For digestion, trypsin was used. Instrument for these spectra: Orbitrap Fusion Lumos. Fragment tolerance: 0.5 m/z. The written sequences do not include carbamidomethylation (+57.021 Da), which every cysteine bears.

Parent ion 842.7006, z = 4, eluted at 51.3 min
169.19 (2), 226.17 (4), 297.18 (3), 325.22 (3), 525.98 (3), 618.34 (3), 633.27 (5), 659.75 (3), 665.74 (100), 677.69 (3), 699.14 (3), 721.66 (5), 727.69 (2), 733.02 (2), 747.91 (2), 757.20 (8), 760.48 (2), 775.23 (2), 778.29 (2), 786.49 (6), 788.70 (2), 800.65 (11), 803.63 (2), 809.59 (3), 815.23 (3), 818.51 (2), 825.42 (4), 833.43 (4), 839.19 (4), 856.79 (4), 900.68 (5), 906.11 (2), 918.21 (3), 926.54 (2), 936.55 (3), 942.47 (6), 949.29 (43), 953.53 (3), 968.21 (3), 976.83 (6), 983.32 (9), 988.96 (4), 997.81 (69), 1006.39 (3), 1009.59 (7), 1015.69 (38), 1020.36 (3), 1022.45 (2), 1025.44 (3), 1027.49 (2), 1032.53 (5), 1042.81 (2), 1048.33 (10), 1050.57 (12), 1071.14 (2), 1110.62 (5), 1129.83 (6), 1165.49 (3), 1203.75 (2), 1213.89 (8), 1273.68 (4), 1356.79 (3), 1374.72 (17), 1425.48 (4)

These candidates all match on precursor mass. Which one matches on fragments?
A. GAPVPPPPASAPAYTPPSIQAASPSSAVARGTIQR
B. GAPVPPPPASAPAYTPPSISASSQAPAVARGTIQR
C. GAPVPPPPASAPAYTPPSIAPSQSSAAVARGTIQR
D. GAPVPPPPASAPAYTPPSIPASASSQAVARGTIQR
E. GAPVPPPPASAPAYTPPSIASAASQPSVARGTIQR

The answer is B. Matched b and y ion counts: 24 for A, 27 for B, 25 for C, 24 for D and 25 for E.

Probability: 0.99
Peaks accounted for:
  226.17 b3
  297.18 a4
  325.22 b4
  665.74 y20+++
  757.20 y15++
  800.65 y16++
  942.47 b11
  949.29 y19++
  953.53 y9-H2O
  983.32 y30+++
  997.81 y20++
  1015.69 y31+++
  1048.33 y21++ or y32+++
  1050.57 y10-H2O
  1110.62 b13
  1129.83 y22++
  1213.89 y24++
  1273.68 b14
  1356.79 b15-H2O
  1374.72 b15
  1425.48 y29++